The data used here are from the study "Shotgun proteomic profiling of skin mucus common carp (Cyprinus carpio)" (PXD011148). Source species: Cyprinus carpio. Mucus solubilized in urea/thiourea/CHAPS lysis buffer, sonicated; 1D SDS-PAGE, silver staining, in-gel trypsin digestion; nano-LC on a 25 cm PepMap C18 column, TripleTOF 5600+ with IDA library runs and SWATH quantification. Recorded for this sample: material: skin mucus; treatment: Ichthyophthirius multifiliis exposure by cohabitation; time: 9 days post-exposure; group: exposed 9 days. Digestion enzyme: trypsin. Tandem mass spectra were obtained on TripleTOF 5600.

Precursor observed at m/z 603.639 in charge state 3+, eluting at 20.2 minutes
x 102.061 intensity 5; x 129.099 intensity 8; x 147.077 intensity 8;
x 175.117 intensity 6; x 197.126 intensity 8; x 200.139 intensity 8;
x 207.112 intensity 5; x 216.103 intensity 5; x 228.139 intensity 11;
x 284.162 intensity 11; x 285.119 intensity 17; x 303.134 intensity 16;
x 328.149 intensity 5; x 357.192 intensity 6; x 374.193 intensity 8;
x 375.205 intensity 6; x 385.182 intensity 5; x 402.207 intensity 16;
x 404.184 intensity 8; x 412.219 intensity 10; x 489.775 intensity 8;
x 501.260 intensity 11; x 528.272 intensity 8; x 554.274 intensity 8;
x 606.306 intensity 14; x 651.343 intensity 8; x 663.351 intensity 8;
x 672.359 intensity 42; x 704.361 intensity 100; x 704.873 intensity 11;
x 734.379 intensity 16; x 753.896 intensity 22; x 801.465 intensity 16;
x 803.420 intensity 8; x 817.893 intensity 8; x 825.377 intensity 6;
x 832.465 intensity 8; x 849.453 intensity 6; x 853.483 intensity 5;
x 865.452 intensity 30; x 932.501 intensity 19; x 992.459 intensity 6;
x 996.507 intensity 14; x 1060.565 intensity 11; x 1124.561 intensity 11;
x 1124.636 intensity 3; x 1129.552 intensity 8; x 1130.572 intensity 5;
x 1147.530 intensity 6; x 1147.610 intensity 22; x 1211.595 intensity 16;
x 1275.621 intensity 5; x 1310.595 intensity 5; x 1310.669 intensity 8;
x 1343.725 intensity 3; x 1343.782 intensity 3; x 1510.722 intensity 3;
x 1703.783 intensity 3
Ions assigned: 175.117 y1 | 865.452 y7 | 996.507 y8 | 1124.561 y9 | 1211.595 y10 | 606.306 y10^2+ | 1310.669 y11 | 704.361 y12^2+ | 753.896 y13^2+ | 303.134 b3 | 402.207 b4 | 817.893 b15^2+ | 200.139 y3-17^2+ | 801.465 y7-64 | 932.501 y8-64 | 1060.565 y9-64 | 554.274 y9-17^2+ | 1343.725 y12-64 | 672.359 y12-64^2+ | 285.119 b3-18 | 147.077 a2 | 284.162 int PVS | 412.219 int SQVP
Possible identities:
1. SSQVPVSQMSQM[Oxidation]SIKR: 95%
2. SSQVPVSQM[Oxidation]SQMSIKR: 5%
Molecular formula: C73H129N23O26S2 | Monoisotopic mass: 1807.8921 Da | Share of listed intensity explained: 62% | Cleavages seen: 8 of 15 | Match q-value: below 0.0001 | Precursor neutral mass: 1807.895 Da | Order not fixed by the main ion series: S1-Q3, S10-K15